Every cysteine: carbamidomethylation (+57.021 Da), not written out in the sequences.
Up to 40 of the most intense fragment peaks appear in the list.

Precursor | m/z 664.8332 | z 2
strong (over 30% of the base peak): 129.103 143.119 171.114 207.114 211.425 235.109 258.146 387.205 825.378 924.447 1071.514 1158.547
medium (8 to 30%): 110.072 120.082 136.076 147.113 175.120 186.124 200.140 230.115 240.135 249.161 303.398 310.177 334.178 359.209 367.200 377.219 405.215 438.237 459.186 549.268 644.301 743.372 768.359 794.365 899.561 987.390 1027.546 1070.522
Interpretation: AVSFVGSDQAGKY
Match confidence: 99%
Other possibilities: none
Modifications: none
Formula: C59H89N15O20
Theoretical neutral mass: 1327.6408 Da
Mass error: +8.3 ppm
Share of listed intensity explained: 69%
Bonds covered: 8 of 12
Cleavage: one end was not made by the enzyme
Order taken from the database: A1-V2, S7-Q9, K12-Y13
Peak assignments: 120.082 immonium F | 136.076 immonium Y | 143.119 a(2) | 171.114 b(2) | 186.124 GK internal | 207.114 SF-CO internal | 235.109 SF internal | 240.135 b(3)-H2O | 258.146 b(3) | 310.177 y(2) | 334.178 VSF internal | 367.200 y(3) | 377.219 a(4) | 387.205 b(4)-H2O | 405.215 b(4) | 438.237 y(4) | 549.268 y(5)-NH3 | 768.359 y(7) | 825.378 y(8) | 924.447 y(9) | 1071.514 y(10) | 1158.547 y(11)

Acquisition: Material from Drosophila melanogaster was analysed. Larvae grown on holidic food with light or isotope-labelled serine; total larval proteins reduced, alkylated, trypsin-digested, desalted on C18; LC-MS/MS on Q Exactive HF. Peptides were produced with trypsin as the protease. Precursor fragmentation: HCD.